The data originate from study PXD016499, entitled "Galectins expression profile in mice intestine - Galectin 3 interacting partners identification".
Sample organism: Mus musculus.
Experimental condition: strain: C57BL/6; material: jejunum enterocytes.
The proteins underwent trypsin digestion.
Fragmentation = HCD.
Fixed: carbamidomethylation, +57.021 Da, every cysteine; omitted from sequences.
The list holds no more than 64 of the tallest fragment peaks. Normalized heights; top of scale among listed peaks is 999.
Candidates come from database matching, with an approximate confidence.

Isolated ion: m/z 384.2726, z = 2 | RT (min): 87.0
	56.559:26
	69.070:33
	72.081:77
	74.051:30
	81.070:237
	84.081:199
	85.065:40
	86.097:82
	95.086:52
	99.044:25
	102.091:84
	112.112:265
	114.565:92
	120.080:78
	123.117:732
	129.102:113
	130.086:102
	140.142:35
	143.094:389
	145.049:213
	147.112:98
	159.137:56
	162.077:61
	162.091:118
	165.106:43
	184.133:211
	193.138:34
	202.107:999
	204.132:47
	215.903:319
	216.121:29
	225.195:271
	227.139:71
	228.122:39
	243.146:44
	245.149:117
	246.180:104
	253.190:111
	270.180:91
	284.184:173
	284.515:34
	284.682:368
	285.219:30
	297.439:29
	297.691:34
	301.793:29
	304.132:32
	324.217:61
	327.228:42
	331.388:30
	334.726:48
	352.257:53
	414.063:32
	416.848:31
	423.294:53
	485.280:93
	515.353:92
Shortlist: {"[+26.0157]-ILVAVVK": "70%", "another sequence or form": "30%"}
Precursor neutral mass: 766.531 Da
Fragment matches: imm V 72.081, imm K-NH3 84.081, imm L/I 86.097, a1 112.112, y1-H2O 129.102, y1-NH3 130.086, y1 147.112, a2 225.195, y2 246.180, b2 253.190, b3 352.257, b4 423.294, y5 515.353